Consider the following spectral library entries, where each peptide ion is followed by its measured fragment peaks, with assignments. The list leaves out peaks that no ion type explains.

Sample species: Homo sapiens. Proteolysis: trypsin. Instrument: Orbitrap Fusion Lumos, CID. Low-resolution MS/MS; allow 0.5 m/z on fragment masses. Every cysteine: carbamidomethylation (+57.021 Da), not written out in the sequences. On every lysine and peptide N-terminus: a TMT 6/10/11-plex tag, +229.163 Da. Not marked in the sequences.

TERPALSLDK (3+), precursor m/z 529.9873
[308.76,13%] <b3++>
[376.31,56%] <y1+>
[377.31,3%] <y1+ 13C>
[392.82,5%] <b5++>
[449.43,7%] <b6++>
[460.29,10%] <b2+>
[486.89,3%] <y7++>
[491.36,32%] <y2+>
[492.78,11%] <b7++>
[524.04,21%] <precursor-H2O+++>
[549.33,6%] <b8++>
[564.97,16%] <y8++>
[599.36,12%] <b3-NH3+>
[604.45,19%] <y3+>
[605.33,3%] <y3+ 13C>
[606.98,100%] <b9++>
[691.46,32%] <y4+>
[692.37,4%] <y4+ 13C>
[767.49,20%] <b5-NH3+>
[768.47,4%] <b5-NH3+ 13C>
[804.53,7%] <y5+>
[972.66,12%] <y7+>
[973.61,3%] <y7+ 13C>
Confidence: near certain

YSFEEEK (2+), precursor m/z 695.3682
[365.29,18%] <a1+>
[376.34,58%] <y1+>
[393.29,37%] <b1+>
[452.33,9%] <a2+>
[480.31,25%] <b2+>
[487.30,19%] <y2-H2O+>
[505.40,60%] <y2+>
[599.46,11%] <a3+>
[616.51,21%] <y3-H2O+>
[617.50,11%] <y3-H2O+ 13C>
[627.39,20%] <b3+>
[634.39,49%] <y3+>
[686.47,55%] <precursor-H2O++>
[756.45,52%] <b4+>
[763.47,33%] <y4+>
[857.49,9%] <a5+>
[885.49,55%] <b5+>
[910.56,41%] <y5+>
[997.55,100%] <y6+>
[1014.49,54%] <b6+>
Confidence: near certain